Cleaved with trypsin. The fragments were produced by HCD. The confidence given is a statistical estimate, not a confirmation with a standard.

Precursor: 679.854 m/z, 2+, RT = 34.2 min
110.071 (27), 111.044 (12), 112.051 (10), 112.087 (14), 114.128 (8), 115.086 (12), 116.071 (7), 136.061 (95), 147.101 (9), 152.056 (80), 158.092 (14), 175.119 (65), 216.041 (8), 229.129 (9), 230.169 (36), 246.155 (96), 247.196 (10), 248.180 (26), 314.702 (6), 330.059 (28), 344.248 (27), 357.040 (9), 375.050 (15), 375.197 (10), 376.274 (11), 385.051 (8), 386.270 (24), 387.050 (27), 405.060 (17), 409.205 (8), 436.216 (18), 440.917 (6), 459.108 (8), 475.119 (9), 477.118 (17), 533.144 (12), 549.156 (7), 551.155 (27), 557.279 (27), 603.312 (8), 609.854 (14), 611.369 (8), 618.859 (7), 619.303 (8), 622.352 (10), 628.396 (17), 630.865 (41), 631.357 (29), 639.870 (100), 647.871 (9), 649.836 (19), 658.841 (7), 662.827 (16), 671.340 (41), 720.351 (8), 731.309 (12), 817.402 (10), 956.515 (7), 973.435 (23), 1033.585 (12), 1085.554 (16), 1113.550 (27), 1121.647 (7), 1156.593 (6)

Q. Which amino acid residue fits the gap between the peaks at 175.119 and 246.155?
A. Subtraction gives 71.036, which matches the residue mass of alanine (A) (71.037).

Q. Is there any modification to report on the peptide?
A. Yes, the peptide bears a TMT 6/10/11-plex tag on the N-terminus and phosphorylation on Y4.

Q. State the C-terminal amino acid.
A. Arginine, i.e. R.

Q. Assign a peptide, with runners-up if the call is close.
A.
1. [TMT6plex]-RIEY[Phospho]IEAR - very high

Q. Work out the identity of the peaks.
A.
  112.087 immonium R-NH3
  158.092 y1-NH3
  175.119 y1
  216.041 immonium Y(ph)
  229.129 y2-NH3
  230.169 tag ion
  246.155 y2
  375.197 y3
  386.270 b1
  436.216 b4(2+)
  557.279 b6(2+)
  611.369 b3-NH3
  628.396 b3
  630.865 precursor-H3PO4(2+)
  671.340 precursor-NH3(2+)
  731.309 y5
  973.435 y7
  1085.554 a6
  1113.550 b6

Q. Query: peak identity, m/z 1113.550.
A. The peak at m/z 1113.550 comes from b6, that is, the first 6 residues (RIEYIE), charge 1+.

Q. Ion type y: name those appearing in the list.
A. y1, y2, y3, y5 and y7.

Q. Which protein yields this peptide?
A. Protein BRICK1 (BRK1, Q8WUW1), residues 60 to 67.